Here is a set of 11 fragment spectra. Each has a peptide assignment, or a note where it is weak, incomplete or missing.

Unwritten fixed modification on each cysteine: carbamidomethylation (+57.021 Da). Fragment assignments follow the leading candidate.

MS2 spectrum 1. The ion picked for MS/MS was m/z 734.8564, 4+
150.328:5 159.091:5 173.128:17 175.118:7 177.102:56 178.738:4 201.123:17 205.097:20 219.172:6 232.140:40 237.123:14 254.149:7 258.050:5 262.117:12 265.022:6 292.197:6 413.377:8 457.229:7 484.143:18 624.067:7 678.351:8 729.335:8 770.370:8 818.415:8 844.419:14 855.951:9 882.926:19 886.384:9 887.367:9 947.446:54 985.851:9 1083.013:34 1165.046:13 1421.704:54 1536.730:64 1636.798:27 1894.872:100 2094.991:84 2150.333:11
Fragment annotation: 173.128 [VT-CO internal] | 175.118 [y1] | 177.102 [a2] | 201.123 [VT internal] | 205.097 [b2] | 232.140 [y2] | 262.117 [b3] | 457.229 [VEEV internal] | 818.415 [y15++] | 882.926 [y16++] | 947.446 [y17++] | 1083.013 [y20++] | 1421.704 [y13] | 1536.730 [y14]
Rank 1: GFGFVTYATVEEVDAAM[+15.9949]N[-17.0265]ARPHKVDGR
Estimated confidence: 0.25
Not ruled out: GFGFVTYATVEEVDAAMN[-17.0265]ARP[+15.9949]HKVDGR (0.10)

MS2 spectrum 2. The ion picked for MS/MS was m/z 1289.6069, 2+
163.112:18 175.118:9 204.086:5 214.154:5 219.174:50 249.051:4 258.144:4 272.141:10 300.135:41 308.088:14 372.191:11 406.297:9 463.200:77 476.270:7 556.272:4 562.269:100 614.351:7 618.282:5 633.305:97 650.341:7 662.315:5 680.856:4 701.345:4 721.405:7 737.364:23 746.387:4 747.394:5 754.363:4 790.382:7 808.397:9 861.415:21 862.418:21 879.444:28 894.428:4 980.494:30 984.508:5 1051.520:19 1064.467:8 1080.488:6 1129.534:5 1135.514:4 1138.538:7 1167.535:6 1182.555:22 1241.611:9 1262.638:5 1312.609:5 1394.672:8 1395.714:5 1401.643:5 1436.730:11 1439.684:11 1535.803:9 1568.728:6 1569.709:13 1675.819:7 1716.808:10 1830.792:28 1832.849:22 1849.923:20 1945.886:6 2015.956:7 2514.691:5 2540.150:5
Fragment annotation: nothing assigned
Rank 1: unknown

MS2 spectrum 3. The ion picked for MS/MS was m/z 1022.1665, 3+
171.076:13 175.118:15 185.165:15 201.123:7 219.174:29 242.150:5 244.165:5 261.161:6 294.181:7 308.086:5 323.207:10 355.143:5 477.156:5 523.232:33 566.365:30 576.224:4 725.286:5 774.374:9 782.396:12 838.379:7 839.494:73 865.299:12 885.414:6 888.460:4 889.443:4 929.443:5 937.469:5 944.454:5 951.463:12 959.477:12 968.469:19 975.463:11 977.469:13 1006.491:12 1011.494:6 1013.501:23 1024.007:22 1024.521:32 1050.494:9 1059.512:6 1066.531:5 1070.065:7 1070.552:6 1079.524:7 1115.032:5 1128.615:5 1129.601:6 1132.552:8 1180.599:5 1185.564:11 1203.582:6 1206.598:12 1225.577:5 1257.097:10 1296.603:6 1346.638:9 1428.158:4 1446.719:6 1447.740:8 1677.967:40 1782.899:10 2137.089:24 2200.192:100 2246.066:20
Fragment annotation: 244.165 [y2] | 294.181 [PPV internal] | 323.207 [PPK internal] | 355.143 [CPP internal] | 477.156 [b3] | 523.232 [PPCPA internal] | 566.365 [y5] | 576.224 [b4] | 839.494 [y16++] | 865.299 [b6] | 1677.967 [y16] | 2200.192 [y21]
Rank 1: K[+27.9949]CCVECPPCPAPPVAGPSVFLFPPKPK
Estimated confidence: 0.40

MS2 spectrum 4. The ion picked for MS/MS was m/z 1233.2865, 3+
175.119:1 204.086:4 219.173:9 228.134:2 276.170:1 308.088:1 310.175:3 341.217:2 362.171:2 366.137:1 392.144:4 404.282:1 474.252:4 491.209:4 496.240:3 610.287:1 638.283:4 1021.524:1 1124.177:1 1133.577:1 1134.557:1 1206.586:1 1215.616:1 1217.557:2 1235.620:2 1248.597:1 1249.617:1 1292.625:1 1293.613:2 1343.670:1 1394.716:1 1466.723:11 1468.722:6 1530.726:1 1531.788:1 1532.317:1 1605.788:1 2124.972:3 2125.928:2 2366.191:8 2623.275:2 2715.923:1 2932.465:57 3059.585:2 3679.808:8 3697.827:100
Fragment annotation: 310.175 [y2] | 341.217 [NLI internal] | 362.171 [b3] | 392.144 [FDE internal] | 491.209 [b4] | 496.240 [y4] | 610.287 [a5] | 638.283 [b5] | 1133.577 [b19-NH3++] | 1134.557 [y18++] | 1466.723 [y24++] | 2623.275 [y21] | 2932.465 [y24] | 3697.827 [precursor]
Rank 1: VFDEFKPLVEEPQNLIK[+14.0157]QNCELFEQLGEYK
Estimated confidence: 0.20
Not ruled out: VFDEFKPLVEEPQNLIKQNCE[+14.0157]LFEQLGEYK (0.05); VFDEFKPLVEEPQNLIKQNCELFE[+14.0157]QLGEYK (0.05)

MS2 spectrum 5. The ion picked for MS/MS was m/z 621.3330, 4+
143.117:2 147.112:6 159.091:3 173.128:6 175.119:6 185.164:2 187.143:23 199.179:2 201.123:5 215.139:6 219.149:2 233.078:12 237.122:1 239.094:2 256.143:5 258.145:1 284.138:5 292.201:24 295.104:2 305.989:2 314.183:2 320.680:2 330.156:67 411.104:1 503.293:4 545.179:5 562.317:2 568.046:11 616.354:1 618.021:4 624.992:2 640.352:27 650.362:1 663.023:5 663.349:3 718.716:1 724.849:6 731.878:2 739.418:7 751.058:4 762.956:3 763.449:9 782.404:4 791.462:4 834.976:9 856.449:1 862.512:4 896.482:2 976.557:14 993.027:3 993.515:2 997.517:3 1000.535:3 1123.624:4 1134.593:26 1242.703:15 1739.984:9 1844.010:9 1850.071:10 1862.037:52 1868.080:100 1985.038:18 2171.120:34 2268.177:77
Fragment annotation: 147.112 [y1] | 159.091 [immonium W] | 187.143 [a2] | 215.139 [b2] | 258.145 [y2-NH3] | 650.362 [b16+++] | 739.418 [b12++] | 993.027 [y16++] | 993.515 [b8-H2O] | 1134.593 [y18++] | 1985.038 [y16] | 2171.120 [y17] | 2268.177 [y18]
Rank 1: TIPWLEDRVPQK[+14.0157]TIQEMQQK
Estimated confidence: 0.30

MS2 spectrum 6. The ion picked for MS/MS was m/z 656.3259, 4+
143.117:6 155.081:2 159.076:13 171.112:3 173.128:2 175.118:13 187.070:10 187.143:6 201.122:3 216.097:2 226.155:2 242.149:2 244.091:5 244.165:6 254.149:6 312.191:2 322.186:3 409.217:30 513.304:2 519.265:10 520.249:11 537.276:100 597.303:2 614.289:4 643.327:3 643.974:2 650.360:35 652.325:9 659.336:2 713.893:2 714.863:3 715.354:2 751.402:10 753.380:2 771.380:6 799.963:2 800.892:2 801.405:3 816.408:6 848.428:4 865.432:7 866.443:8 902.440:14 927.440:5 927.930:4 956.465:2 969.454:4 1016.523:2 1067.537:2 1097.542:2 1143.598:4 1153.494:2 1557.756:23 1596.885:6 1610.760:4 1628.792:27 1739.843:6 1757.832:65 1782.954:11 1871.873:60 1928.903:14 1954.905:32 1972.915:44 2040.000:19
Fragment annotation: 175.118 [y1] | 216.097 [NT internal] | 242.149 [LQ internal] | 244.091 [EN internal] | 244.165 [a2] | 254.149 [b2-H2O] | 322.186 [y2] | 409.217 [y3] | 513.304 [b4] | 519.265 [y4-H2O] | 520.249 [y4-NH3] | 537.276 [y4] | 650.360 [y5] | 714.863 [b11++] | 751.402 [y6] | 753.380 [b6-H2O] | 771.380 [b6] | 848.428 [y7-NH3] | 927.440 [b15-H2O++] | 927.930 [b15-NH3++] | 1557.756 [b12] | 1628.792 [b13] | 1757.832 [b14] | 1871.873 [b15] | 1954.905 [b16-H2O] | 1972.915 [b16]
Rank 1: EK[+14.0157]LQEEMLQREEAENTLQSFR
Estimated confidence: 0.70
Not ruled out: E[+14.0157]KLQEEMLQREEAENTLQSFR (0.20)

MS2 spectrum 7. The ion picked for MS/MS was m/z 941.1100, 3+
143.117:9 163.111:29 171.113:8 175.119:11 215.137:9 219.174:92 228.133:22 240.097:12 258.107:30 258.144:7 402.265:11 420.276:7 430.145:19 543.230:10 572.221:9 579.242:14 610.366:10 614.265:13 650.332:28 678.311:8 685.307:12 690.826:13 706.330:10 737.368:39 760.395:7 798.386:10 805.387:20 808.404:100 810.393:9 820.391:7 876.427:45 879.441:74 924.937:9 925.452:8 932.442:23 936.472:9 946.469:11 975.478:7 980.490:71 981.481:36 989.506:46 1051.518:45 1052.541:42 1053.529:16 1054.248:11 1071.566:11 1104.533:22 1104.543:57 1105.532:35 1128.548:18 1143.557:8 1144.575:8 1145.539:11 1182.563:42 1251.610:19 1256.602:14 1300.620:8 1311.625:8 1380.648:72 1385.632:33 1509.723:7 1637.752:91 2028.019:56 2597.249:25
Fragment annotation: nothing assigned
Rank 1: unassigned

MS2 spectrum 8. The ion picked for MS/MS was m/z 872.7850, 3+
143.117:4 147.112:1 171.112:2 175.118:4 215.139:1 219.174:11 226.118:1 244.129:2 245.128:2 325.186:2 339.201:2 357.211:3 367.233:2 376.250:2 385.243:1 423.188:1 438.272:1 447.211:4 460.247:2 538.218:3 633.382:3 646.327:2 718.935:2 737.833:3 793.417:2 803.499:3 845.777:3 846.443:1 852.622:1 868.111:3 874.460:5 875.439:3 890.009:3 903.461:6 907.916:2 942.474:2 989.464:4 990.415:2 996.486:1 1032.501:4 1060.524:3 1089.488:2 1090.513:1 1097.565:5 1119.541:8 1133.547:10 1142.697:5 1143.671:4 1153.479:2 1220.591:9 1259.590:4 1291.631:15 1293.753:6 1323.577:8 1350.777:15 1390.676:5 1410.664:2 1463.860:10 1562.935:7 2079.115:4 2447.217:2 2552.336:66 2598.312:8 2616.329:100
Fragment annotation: nothing assigned
Rank 1: unassigned

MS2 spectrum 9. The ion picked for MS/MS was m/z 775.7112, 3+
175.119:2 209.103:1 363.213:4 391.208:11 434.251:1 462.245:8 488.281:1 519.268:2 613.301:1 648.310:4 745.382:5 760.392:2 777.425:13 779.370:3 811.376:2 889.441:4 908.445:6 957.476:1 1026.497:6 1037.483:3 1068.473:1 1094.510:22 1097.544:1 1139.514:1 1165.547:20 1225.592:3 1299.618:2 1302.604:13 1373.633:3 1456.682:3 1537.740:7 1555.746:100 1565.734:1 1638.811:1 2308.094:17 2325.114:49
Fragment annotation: 175.119 [y1] | 613.301 [y11++] | 760.392 [y6] | 889.441 [y7] | 1026.497 [y8] | 1097.544 [y9] | 1225.592 [y11] | 1299.618 [b13] | 1537.740 [a15] | 1565.734 [b15] | 1638.811 [y15] | 2325.114 [precursor]
Rank 1: QSAERN[+0.9840]SNLVGAAHEELQQSR
Estimated confidence: 0.60
Not ruled out: QSAERNSN[+0.9840]LVGAAHEELQQSR (0.20); Q[+0.9840]SAERNSNLVGAAHEELQQSR (0.05)

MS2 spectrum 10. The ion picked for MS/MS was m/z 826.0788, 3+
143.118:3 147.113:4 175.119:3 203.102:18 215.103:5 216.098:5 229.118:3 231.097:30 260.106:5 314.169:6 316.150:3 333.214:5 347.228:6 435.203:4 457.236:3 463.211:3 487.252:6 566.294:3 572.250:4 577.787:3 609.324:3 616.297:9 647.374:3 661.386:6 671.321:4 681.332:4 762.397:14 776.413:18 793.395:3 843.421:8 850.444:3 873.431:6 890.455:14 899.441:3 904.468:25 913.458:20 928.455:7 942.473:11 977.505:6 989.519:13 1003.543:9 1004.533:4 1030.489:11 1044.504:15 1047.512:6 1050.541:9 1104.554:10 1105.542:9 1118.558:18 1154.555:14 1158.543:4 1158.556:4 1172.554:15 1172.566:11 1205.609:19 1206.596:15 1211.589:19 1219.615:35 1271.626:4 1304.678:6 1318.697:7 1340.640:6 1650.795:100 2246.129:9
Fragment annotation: 147.113 [y1] | 203.102 [a2] | 231.097 [b2] | 316.150 [VTD internal] | 333.214 [y3] | 457.236 [b8++] | 572.250 [PSQMQ internal] | 577.787 [b10-H2O++] | 647.374 [y6] | 671.321 [PSQMQV internal] | 762.397 [y7] | 873.431 [y8-NH3] | 890.455 [y8] | 913.458 [b8] | 989.519 [y9] | 1044.504 [b9] | 1104.554 [y10] | 1154.555 [b10-H2O] | 1172.566 [b10] | 1205.609 [y11] | 1271.626 [b11] | 1304.678 [y12] | 2246.129 [y20]
Rank 1: TEIDK[+14.0157]PSQMQVTDVQDNSISVK
Estimated confidence: 0.65
Not ruled out: TEID[+14.0157]KPSQMQVTDVQDNSISVK (0.20)

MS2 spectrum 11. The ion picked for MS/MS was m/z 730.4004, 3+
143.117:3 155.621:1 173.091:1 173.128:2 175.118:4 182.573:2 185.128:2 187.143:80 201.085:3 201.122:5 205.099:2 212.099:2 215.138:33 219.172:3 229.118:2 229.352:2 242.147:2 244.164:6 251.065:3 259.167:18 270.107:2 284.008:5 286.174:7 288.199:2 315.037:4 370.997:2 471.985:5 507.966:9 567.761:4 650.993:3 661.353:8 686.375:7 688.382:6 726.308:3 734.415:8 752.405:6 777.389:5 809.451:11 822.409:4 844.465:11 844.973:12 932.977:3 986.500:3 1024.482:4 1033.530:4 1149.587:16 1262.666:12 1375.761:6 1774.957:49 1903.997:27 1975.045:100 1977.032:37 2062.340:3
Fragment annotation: 173.091 [TA internal] | 185.128 [LA internal] | 187.143 [a2] | 201.085 [AE internal] | 215.138 [b2] | 242.147 [LQ internal] | 244.164 [y2] | 286.174 [b3] | 686.375 [b7] | 688.382 [y13++] | 752.405 [y14++] | 844.465 [y16++] | 844.973 [y16++ iso1] | 1149.587 [y11] | 1262.666 [y12] | 1375.761 [b13] | 1774.957 [b17] | 1903.997 [y18] | 1975.045 [y19]
Rank 1: TLAESALQLLYTAK[+14.0157]EAGGNPK
Estimated confidence: 0.60
Not ruled out: TLAESALQLLYTAKE[+14.0157]AGGNPK (0.20)

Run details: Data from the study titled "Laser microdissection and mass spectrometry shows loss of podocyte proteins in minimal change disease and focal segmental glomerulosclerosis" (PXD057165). The sample was obtained from Homo sapiens. Digestion enzyme: trypsin. The experiment used Q Exactive as its mass spectrometer.